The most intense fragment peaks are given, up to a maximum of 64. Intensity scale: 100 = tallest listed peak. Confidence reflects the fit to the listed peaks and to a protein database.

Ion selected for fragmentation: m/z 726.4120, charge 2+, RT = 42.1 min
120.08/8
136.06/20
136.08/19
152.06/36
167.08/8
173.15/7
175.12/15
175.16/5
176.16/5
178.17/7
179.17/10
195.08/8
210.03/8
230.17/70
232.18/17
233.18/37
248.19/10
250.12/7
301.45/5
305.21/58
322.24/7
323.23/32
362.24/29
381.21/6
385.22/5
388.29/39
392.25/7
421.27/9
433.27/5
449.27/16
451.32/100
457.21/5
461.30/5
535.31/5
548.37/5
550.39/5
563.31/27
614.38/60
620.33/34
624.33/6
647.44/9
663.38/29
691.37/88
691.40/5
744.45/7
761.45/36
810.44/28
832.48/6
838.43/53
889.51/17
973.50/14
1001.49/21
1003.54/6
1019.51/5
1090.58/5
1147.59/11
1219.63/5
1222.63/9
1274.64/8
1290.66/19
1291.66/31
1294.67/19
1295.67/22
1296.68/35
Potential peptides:
#1 [TMTpro]-GSNGAFYK[TMTpro], confident, 99%
Modifications: a TMTpro tag on the N-terminus and a TMTpro tag on K8 | Mass error: +2.0 ppm | Matched intensity: 47% | Bonds covered: 7 of 7 | Order taken from the database: none
What each peak is:
451.32	y1
614.38	y2
761.45	y3
889.51	y5
1090.58	y7
362.24	b1
449.27	b2
563.31	b3
620.33	b4
691.37	b5
838.43	b6
421.27	a2
535.31	a3
663.38	a5
120.08	F immonium
136.08	Y immonium
305.21	tag ion

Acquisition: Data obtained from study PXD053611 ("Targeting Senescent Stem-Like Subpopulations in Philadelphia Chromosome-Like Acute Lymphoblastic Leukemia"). The sample is from Mus musculus. Sample details: run type: fraction series; material: leukemia cells from xenograft; health: CRLF2-rearranged Ph-like B-cell acute lymphoblastic leukemia; treatment: ruxolitinib in vivo; extract: TiO2 phosphopeptide enrichment; mixed channels: ruxolitinib 0, 3, 7, 28, 56 days in two xenograft models; fraction: 12. Enzymatic digestion was performed using trypsin. Instrument: Q Exactive HF (fragmentation by HCD).